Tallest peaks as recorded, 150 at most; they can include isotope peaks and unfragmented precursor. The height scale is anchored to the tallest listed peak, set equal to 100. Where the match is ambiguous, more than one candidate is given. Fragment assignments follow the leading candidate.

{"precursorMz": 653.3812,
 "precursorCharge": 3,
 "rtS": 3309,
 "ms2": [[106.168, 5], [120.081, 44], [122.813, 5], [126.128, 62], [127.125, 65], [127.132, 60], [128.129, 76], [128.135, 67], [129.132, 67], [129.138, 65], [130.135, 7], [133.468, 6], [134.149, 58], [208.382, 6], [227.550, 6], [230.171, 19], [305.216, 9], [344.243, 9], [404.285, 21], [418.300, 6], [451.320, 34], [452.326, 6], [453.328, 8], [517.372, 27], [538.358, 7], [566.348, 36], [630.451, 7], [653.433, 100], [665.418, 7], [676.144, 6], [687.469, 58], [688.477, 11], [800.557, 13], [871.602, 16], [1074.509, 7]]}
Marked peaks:
ion	m/z
y1	451.320
y2	566.348
y3	665.418
b1	404.285
b2	517.372
b3	630.451
b4	687.469
b5	800.557
b6	871.602
imm F	120.081
tag ion	305.216
tag reporter	126.128
tag reporter	127.125
tag reporter	127.132
tag reporter	128.129
tag reporter	128.135
tag reporter	129.132
tag reporter	129.138
tag reporter	130.135
tag reporter	134.149
y1 M+1	452.326
b4 M+1	688.477
Assignment: (tmtpro)-VIIGLAFDC(cam)VDK(tmtpro) [near certain, 99%]
Modifications: a TMTpro tag on the N-terminus, carbamidomethylation on C9 and a TMTpro tag on K12
Calculated mass: 1957.1204 Da
Precursor mass error: +0.7 ppm
Matched intensity: 81%
Bonds covered: 9 of 11
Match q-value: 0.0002
Order taken from the database: F7-C9

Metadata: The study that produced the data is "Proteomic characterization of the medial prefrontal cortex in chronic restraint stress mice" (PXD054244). The sample analysed here came from Mus musculus. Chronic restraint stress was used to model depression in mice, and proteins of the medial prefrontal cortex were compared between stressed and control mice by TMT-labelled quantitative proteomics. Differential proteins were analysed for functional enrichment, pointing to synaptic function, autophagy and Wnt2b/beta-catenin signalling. Sample details: material: medial prefrontal cortex. Enzymatic digestion was performed using trypsin. Instrument used: Orbitrap Fusion Lumos.